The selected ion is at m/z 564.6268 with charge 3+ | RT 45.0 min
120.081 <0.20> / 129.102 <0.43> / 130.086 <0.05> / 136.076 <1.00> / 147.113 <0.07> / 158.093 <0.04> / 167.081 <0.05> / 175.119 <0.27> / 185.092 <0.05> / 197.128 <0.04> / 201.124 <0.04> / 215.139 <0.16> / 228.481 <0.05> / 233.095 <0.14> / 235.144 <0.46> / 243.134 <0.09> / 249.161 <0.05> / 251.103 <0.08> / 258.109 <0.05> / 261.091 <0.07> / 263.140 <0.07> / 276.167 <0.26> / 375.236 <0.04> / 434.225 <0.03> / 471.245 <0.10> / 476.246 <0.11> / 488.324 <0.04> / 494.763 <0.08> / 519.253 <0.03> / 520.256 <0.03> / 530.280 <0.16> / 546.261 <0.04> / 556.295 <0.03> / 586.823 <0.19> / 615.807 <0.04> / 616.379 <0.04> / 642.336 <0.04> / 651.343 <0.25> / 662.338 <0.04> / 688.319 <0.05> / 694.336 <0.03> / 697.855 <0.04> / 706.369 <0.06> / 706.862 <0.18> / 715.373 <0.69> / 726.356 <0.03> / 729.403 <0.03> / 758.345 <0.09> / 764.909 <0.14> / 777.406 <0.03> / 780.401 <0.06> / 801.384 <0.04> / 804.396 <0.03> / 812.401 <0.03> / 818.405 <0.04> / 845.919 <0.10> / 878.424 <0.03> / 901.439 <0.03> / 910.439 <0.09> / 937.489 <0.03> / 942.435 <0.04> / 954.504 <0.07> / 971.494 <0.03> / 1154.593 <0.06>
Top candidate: YVQELAAVRADAETR
Reliability: high, 99%
Modified residues: none | Chemical formula: C72H118N22O25 | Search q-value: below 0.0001 | From protein: Nuclear mitotic apparatus protein 1 (NUMA1, Q14980) | Protein positions: 1476-1490 | Precursor neutral mass: 1690.859 Da
Peak identities:
immonium Y: 136.076
y13(2+): 715.373
a2: 235.144
y1: 175.119
y2: 276.167
y12(2+): 651.343
y11(2+): 586.823
y13-NH3(2+): 706.862
int. EL-CO: 215.139
y10(2+): 530.280
y14(2+): 764.909
y4: 476.246
int. EL: 243.134
y9(2+): 494.763
b2: 263.140
y13-H2O(2+): 706.369
int. QE: 258.109
y1-NH3: 158.093
y7-NH3: 801.384
y12-H2O(2+): 642.336
y7: 818.405
y9-NH3: 971.494

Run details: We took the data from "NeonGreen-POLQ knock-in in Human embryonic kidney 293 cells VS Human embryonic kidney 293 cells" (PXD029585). Organism(s): Homo sapiens. The sample: strain: HEK-293T; material: nuclear extract; extract: mNeonGreen-Trap immunoprecipitation. Digested with trypsin. Data were collected with HCD fragmentation on Orbitrap Exploris 480.